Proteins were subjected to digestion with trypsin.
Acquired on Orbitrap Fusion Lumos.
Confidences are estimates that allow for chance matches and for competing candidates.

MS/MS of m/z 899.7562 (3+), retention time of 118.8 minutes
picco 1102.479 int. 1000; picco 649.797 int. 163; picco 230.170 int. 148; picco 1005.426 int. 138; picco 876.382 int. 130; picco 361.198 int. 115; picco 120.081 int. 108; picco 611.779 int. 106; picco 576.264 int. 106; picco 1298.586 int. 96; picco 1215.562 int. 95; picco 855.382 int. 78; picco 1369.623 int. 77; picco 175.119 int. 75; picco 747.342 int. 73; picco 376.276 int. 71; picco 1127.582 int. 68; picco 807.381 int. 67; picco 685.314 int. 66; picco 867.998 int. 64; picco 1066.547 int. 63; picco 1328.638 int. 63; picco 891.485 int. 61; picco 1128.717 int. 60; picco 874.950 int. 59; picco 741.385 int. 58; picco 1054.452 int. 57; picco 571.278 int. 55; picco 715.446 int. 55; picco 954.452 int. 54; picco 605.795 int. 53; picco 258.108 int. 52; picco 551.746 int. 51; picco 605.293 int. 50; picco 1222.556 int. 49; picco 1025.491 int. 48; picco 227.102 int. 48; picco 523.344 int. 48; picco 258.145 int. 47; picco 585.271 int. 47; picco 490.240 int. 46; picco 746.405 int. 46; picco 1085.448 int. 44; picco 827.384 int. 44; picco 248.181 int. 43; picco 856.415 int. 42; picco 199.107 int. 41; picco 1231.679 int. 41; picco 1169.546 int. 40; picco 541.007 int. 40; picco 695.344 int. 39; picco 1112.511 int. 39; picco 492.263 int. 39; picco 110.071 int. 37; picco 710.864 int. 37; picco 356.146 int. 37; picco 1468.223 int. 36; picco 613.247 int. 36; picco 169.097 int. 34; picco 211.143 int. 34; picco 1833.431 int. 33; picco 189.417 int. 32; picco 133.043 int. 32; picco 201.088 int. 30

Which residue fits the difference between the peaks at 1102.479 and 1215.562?
The gap comes to 113.083. The residue that fits is leucine or isoleucine (L/I), residue mass 113.084.

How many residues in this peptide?
Its length is 23 residues.

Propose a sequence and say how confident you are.
1. FPALEHC(+57.02)VTGGEALLPEEQEEWR: 99%

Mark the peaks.
  1102.479 y8
  649.797 b12^2+
  1005.426 y7
  876.382 y6
  361.198 y2
  120.081 imm. F
  576.264 b11-H2O^2+
  1298.586 b12
  1215.562 y9
  855.382 b7
  1369.623 b13
  175.119 y1
  747.342 y5
  685.314 b13^2+
  1328.638 y10
  954.452 b8
  258.108 EQ internal
  551.746 y8^2+
  227.102 PE internal
  258.145 VTG internal
  585.271 b11^2+
  490.240 y3
  1085.448 y8-NH3
  827.384 a7
  199.107 PE-CO internal
  1169.546 b11
  695.344 b6
  1112.511 b10
  110.071 imm. H
  356.146 PEE internal
  613.247 PEEQE internal
  169.097 PA internal
  211.143 LP internal
  133.043 imm. C(cam)
  201.088 EA internal